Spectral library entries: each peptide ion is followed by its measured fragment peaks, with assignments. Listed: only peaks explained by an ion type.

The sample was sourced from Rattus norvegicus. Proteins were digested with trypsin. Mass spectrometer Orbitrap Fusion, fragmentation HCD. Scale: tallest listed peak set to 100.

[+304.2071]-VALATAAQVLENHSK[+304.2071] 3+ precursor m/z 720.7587
143.082   4.9 <int. AA>, 155.081   12.4 <int. AT-H2O>, 173.092   7.8 <int. AT>, 200.103   14.6 <int. AQ>, 225.098   6.8 <int. HS>,
226.118   5.1 <int. ATA-H2O>, 243.134   8.0 <int. LE>, 244.129   4.6 <int. ATA>, 252.109   9.3 <int. NH>, 271.140   6.3 <int. AAQ>,
305.214   40.4 <tag ion>, 329.203   9.3 <y3-H2O 2+>, 338.208   10.8 <y3 2+>, 357.213   4.8 <int. ALAT>, 376.287   25.1 <a1>,
386.717   5.4 <y4-NH3 2+>, 404.282   61.9 <b1>, 450.746   5.0 <y5-H2O 2+>, 451.319   67.7 <y1>, 475.319   51.4 <b2>,
520.341   5.9 <y2-H2O>, 538.351   100.0 <y2>, 588.403   65.3 <b3>, 657.400   9.1 <y3-H2O>, 658.387   12.9 <y3-NH3>,
659.441   61.1 <b4>, 675.410   31.9 <y3>, 742.477   34.9 <b5-H2O>, 760.488   29.7 <b5>, 772.426   5.3 <y4-NH3>,
789.453   18.0 <y4>, 813.515   21.3 <b6-H2O>, 831.525   27.4 <b6>, 900.482   6.8 <y5-H2O>, 901.468   6.0 <y5-NH3>,
902.562   38.8 <b7>, 918.494   14.2 <y5>, 1030.621   17.0 <b8>, 1031.573   15.5 <y6>, 1113.619   4.2 <y7-NH3>,
1129.684   5.3 <b9>
Conf.: 0.99